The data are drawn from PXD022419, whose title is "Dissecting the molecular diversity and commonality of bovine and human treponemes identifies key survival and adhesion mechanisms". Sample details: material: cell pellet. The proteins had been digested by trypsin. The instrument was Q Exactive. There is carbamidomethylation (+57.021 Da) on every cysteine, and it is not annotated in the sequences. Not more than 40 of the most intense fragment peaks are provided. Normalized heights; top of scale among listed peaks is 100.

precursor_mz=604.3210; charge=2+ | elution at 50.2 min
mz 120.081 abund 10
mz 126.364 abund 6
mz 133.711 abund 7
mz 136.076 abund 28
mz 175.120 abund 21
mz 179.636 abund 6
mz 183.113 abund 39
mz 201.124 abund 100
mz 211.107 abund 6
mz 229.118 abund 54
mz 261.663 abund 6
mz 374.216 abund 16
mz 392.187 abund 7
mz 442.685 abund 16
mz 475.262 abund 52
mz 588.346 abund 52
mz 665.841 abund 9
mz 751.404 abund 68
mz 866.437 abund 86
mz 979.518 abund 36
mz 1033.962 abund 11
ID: EVIDYLTAQR, 99%
Modifications: none | Elemental formula: C53H86N14O18 | Calculated monoisotopic mass: 1206.6245 Da | Bond coverage: 7 of 9 | Protein match: PpiC domain-containing protein (HMPREF9195_01846, A0AA87TEE2) | Position in protein: 156-165 | Order not shown by the fragments: E1-V2, A8-Q9
Assignments:
  136.076 immonium Y
  175.120 y1
  201.124 a2
  211.107 b2-H2O
  229.118 b2
  374.216 y3
  475.262 y4
  588.346 y5
  751.404 y6
  866.437 y7
  979.518 y8